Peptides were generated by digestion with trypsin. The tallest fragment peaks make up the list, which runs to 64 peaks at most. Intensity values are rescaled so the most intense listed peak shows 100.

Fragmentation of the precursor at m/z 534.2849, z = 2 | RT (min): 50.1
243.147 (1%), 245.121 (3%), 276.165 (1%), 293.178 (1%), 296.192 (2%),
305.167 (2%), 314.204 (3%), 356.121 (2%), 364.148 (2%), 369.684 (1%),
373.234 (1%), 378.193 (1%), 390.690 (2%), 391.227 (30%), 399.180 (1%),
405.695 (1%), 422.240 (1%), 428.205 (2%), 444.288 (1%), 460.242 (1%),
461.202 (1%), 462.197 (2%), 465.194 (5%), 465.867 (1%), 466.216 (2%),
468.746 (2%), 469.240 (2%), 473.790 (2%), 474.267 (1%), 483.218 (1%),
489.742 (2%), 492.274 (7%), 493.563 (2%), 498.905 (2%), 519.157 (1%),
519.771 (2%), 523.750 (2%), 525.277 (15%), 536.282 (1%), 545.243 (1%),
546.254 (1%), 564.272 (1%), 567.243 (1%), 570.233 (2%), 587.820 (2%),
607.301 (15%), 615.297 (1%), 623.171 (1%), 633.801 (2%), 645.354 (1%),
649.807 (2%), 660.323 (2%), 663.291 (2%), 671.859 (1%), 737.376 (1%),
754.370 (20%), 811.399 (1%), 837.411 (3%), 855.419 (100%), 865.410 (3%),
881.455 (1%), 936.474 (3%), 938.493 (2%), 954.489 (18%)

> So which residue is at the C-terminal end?
Lysine (K).

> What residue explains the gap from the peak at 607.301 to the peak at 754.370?
The spacing comes out at 147.069. That corresponds to phenylalanine (F), residue mass 147.068.

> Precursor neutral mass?
First m/z − 1.00728, then × 2: 1066.555 Da.

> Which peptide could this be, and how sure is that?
{"IVTFDTPFK": "firm, 99%"}

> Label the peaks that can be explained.
855.419 y7 | 391.227 y3 | 754.370 y6 | 954.489 y8 | 525.277 precursor-H2O++ | 607.301 y5 | 492.274 y4 | 465.194 int TFDT | 837.411 y7-H2O | 314.204 b3 | 936.474 y8-H2O | 296.192 b3-H2O | 469.240 y8-NH3++ | 428.205 y7++ | 364.148 int TFD | 468.746 y8-H2O++ | 474.267 y4-H2O